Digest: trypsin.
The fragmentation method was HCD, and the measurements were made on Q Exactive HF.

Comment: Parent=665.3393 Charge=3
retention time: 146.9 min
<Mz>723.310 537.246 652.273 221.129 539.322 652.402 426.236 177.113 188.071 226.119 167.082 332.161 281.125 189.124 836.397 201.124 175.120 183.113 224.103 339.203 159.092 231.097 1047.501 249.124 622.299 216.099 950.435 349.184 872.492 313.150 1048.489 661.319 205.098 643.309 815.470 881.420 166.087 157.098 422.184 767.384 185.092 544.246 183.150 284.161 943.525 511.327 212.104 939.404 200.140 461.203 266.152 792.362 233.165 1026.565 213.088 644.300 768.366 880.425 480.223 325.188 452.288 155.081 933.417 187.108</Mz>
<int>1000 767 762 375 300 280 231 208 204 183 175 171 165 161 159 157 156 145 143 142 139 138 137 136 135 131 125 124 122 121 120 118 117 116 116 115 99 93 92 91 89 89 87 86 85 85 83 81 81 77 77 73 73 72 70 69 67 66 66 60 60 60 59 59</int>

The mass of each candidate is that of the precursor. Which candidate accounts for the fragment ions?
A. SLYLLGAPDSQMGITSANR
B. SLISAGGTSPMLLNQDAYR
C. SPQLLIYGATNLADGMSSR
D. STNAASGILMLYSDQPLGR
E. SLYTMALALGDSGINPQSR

The answer is C. b and y ion matches: 3 for A, 2 for B, 16 for C, 1 for D and 2 for E.

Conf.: confident
Ion assignments:
y1 +R	175.120
y3 +SS	349.184
y4 +M	480.223
y5 +G	537.246
y6 +D	652.273
y7 +A	723.310
y8 +L	836.397
y9 +N	950.435
b2 +SP	185.092
b3 +Q	313.150
b4 +L	426.236
b5 +L	539.322
b6 +I	652.402
b7 +Y	815.470
b8 +G	872.492
b9 +A	943.525
y3-NH3	332.161
y3-H2O++	166.087
y9-NH3	933.417
b2-H2O	167.082
b10-H2O	1026.565
a2	157.098
a5	511.327
TN internal	216.099
PQ internal	226.119
PQL internal	339.203
PQLL internal	452.288